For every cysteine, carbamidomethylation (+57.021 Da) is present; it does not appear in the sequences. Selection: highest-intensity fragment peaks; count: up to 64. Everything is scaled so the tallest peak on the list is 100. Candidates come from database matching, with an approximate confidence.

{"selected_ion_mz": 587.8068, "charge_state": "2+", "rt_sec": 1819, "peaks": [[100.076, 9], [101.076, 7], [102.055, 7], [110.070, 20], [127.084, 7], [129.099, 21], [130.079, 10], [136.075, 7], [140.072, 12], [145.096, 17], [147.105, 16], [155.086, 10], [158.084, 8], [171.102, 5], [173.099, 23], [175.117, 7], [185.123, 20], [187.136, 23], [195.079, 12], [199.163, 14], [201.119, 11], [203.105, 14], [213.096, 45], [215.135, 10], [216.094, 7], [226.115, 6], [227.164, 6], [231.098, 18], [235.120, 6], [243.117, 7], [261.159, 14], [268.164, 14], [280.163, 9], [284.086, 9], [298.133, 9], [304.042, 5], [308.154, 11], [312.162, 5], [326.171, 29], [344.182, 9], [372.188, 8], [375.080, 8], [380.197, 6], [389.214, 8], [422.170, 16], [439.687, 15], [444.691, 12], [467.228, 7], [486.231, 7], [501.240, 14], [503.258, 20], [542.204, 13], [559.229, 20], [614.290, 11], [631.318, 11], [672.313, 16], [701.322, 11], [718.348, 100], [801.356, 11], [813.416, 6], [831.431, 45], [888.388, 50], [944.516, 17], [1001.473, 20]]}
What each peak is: 261.159 y3 | 389.214 y4 | 503.258 y5 | 631.318 y6 | 718.348 y7 | 831.431 y8 | 944.516 y9 | 231.098 b2 | 344.182 b3 | 372.188 y4-NH3 | 486.231 y5-NH3 | 614.290 y6-NH3 | 701.322 y7-NH3 | 813.416 y8-H2O | 326.171 b3-H2O | 102.055 a1 | 203.105 a2
Hits:
#1 ETLLSQNQGGK (confidence 99%)
Modified residues: none | Elemental formula: C48H83N15O19 | Precursor error: +0.1 ppm | Intensity explained: 35% | Cleavages seen: 7 of 10 | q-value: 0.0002 | Source protein: Glutathione S-transferase P (GSTP1, P09211) | Position in protein: 131-141 | Species: Homo sapiens | Neutral mass: 1173.599 Da

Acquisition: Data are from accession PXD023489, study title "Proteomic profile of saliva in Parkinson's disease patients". Organism(s): Homo sapiens. The sample: material: saliva. Enzyme used for proteolysis: trypsin. Acquisition instrument: Q Exactive.